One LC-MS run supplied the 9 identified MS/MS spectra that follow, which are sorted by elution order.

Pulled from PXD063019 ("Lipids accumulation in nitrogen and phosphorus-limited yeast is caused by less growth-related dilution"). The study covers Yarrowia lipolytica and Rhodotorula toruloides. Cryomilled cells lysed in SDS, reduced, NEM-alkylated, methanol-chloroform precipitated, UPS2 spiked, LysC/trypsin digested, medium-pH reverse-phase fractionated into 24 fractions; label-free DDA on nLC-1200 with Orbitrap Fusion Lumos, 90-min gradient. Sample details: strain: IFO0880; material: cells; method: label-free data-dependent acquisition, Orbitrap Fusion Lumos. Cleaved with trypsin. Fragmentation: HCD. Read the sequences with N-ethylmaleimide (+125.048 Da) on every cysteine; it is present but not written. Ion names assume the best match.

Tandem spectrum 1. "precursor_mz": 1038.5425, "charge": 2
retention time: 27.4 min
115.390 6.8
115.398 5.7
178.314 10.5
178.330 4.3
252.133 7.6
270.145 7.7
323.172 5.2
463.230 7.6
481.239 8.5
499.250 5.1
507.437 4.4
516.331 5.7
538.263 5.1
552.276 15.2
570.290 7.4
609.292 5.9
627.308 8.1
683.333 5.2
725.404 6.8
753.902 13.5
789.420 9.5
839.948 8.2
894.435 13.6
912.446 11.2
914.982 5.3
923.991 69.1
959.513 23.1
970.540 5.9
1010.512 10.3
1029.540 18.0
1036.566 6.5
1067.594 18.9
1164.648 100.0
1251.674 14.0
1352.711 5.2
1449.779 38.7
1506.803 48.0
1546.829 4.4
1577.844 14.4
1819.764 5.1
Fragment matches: int PAT-18 (252.133), int PAT (270.145), b6-18 (481.239), b6 (499.250), y5 (516.331), b7-18 (552.276), b7 (570.290), b8-18 (609.292), b8 (627.308), y16^2+ (725.404), y17^2+ (753.902), y18^2+ (789.420), y19^2+ (839.948), b11-18 (894.435), b11 (912.446), y21-18^2+ (914.982), y21^2+ (923.991), y22^2+ (959.513), y11 (970.540), precursor-18^2+ (1029.540), y12 (1067.594), y13 (1164.648), y14 (1251.674), y15 (1352.711), y16 (1449.779), y17 (1506.803), y18 (1577.844)
Proposed peptide: ASAPATAGPTSPPPASAGAGGVRK
Estimated confidence: 99%
Next best: -
PTMs: none
Elemental formula: C88H146N28O30
Precursor mass error: -2.7 ppm

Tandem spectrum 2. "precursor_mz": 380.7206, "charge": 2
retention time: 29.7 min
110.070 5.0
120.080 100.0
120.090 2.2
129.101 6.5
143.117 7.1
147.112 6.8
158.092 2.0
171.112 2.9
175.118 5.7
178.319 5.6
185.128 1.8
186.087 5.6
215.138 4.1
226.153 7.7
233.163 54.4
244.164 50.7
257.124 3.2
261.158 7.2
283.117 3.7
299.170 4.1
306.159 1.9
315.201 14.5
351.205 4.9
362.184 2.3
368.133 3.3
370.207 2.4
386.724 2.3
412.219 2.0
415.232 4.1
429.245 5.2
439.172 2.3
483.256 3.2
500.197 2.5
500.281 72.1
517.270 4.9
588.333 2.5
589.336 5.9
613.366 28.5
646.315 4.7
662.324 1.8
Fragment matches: Imm-F (120.080), y1-18 (129.101), y1 (147.112), int AN-28 (158.092), int LA (185.128), int AN (186.087), y2-18 (226.153), a2 (233.163), y2 (244.164), int ANA (257.124), b2 (261.158), int LAN (299.170), y3 (315.201), int LANA (370.207), y4-17 (412.219), y4 (429.245), y5-17 (483.256), y5 (500.281), b5 (517.270), y6 (613.366)
Proposed peptide: FLANAPK
Estimated confidence: 99%
Next best: -
PTMs: none
Elemental formula: C36H57N9O9
Precursor mass error: -1.7 ppm

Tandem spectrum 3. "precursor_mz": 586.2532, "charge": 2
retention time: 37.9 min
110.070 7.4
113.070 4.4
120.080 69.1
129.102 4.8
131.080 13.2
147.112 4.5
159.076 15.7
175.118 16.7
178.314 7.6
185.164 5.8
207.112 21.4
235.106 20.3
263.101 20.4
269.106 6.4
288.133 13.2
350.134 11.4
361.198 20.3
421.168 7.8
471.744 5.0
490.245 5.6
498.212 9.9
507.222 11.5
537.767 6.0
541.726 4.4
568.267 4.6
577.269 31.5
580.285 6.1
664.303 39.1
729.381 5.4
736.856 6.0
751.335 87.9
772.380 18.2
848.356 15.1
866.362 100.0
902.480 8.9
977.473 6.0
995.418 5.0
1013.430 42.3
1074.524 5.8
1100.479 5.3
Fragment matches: Imm-F (120.080), a2 (131.080), b2 (159.076), y1 (175.118), int SF-28 (207.112), int SF (235.106), int FD (263.101), b3-18 (288.133), int SFD (350.134), y2 (361.198), b4 (421.168), y3 (490.245), y8-18^2+ (498.212), y8^2+ (507.222), y9-18^2+ (541.726), y4 (577.269), y5 (664.303), y6 (751.335), y7-18 (848.356), y7 (866.362), y8-18 (995.418), y8 (1013.430), y9 (1100.479)
Proposed peptide: ASFDSSSEWR
Estimated confidence: 99%
Next best: -
PTMs: none
Elemental formula: C50H70N14O19
Precursor mass error: -2.0 ppm

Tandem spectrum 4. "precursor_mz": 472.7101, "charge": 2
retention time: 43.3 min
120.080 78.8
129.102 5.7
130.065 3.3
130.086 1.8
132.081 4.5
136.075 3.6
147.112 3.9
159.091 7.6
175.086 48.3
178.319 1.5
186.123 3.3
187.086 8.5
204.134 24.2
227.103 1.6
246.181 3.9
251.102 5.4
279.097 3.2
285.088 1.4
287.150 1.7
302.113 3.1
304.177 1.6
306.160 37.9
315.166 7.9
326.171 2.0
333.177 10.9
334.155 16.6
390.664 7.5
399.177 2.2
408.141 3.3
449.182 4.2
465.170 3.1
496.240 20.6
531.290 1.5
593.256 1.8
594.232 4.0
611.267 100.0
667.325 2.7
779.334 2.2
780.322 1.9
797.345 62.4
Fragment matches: Imm-F (120.080), y1-18 (129.102), y1-17 (130.086), Imm-Y (136.075), y1 (147.112), Imm-W (159.091), y2-18 (186.123), y2 (204.134), int DY-28 (251.102), int DY (279.097), int WD (302.113), a2 (306.160), y3-18 (315.166), y3 (333.177), b2 (334.155), y6-17^2+ (390.664), y6^2+ (399.177), int DYE (408.141), b3 (449.182), y4 (496.240), y5-18 (593.256), b4-18 (594.232), y5 (611.267), y6-18 (779.334), y6-17 (780.322), y6 (797.345)
Proposed peptide: FWDYEGK
Estimated confidence: 99%
Next best: -
PTMs: none
Elemental formula: C46H57N9O13
Precursor mass error: -2.0 ppm

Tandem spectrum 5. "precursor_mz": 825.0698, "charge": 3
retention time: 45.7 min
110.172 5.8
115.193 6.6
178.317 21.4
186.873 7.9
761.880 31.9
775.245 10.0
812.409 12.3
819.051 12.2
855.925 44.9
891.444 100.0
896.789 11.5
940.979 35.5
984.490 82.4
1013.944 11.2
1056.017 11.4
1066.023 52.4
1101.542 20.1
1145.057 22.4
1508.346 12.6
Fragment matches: y13^2+ (761.880), y14^2+ (812.409), y15^2+ (855.925), y16^2+ (891.444), y17^2+ (940.979), y18^2+ (984.490), y19^2+ (1066.023), y21^2+ (1145.057)
Proposed peptide: SPSAYSVASTPTTSPYYRPSTPR
Estimated confidence: 90%
Next best: -
PTMs: none
Elemental formula: C109H165N29O37
Precursor mass error: -1.8 ppm

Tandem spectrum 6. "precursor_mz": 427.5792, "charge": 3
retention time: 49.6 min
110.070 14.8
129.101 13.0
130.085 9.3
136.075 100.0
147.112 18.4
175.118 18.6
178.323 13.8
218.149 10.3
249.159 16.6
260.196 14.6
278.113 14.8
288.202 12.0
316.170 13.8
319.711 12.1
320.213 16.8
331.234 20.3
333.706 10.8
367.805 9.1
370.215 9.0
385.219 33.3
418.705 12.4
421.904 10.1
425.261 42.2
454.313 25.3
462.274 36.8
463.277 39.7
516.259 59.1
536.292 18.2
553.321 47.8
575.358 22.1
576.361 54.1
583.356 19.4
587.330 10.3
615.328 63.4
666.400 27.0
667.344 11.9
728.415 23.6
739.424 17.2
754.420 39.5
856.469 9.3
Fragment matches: Imm-H (110.070), y1 (175.118), y2 (288.202), y5^2+ (333.706), b3 (385.219), precursor-17^3+ (421.904), y3 (425.261), b4 (516.259), y4-17 (536.292), y4 (553.321), a5 (587.330), b5 (615.328), y5 (666.400), b6 (728.415), b7 (856.469)
Proposed peptide: RLDMVLQHLR
Estimated confidence: 99%
Next best: -
PTMs: none
Elemental formula: C55H97N19O14S
Precursor mass error: -2.0 ppm

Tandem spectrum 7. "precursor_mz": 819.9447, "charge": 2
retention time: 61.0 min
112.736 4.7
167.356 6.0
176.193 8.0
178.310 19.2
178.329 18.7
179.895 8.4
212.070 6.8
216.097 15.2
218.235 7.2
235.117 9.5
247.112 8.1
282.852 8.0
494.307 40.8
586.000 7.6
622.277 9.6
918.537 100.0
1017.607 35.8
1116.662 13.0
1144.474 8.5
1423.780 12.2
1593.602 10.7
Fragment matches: b2 (216.097), int PH (235.117), y4 (494.307), b6 (622.277), y8 (918.537), y9 (1017.607), y10 (1116.662), y13 (1423.780)
Proposed peptide: SQGSYVVPIVDPHLK
Estimated confidence: 90%
Next best: -
PTMs: none
Elemental formula: C75H119N19O22
Precursor mass error: -1.7 ppm

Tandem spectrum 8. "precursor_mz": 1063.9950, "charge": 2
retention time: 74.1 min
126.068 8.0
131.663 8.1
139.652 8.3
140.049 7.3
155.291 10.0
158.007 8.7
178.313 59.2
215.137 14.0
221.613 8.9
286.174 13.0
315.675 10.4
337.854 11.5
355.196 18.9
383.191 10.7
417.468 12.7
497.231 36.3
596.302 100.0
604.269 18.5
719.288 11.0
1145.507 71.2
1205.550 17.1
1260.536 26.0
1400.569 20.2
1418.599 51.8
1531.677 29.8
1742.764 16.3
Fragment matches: a4 (355.196), b4 (383.191), b5 (497.231), b6 (596.302), y5 (604.269), y6 (719.288), y10 (1145.507), y11 (1260.536), y13-18 (1400.569), y13 (1418.599), y14 (1531.677)
Proposed peptide: (pyro)-QTGINVLGTDPESIDNAEDR
Estimated confidence: 90%
Next best: -
PTMs: cyclisation to pyroglutamate on the N-terminus
Elemental formula: C87H139N25O37
Precursor mass error: -0.4 ppm

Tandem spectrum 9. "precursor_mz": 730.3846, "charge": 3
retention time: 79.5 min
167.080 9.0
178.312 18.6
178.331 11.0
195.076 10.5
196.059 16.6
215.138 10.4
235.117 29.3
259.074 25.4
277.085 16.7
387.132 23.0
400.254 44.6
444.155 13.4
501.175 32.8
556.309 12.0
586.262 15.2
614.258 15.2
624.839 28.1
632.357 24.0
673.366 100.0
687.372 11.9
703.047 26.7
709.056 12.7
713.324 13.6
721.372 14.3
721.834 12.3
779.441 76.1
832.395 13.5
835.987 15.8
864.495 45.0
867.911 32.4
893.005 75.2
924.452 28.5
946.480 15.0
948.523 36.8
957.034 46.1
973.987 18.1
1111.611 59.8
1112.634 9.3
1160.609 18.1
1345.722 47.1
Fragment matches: int PH (235.117), b2-18 (259.074), b2 (277.085), b3-18 (387.132), y4 (400.254), b4-18 (444.155), b5-18 (501.175), y10^2+ (556.309), b6-18 (614.258), y11^2+ (624.839), y12^2+ (673.366), y19^3+ (687.372), precursor-64^3+ (709.056), b7-18 (713.324), y14^2+ (779.441), y15^2+ (835.987), y16^2+ (864.495), y17^2+ (893.005), b9-17 (924.452), y18-17^2+ (948.523), y18^2+ (957.034), y10 (1111.611), y12 (1345.722)
Proposed peptide: EM(ox)QGGIVIPHPSEWVIPGVK
Estimated confidence: 90%
Next best: -
PTMs: oxidation on M2
Elemental formula: C100H157N25O28S
Precursor mass error: -1.4 ppm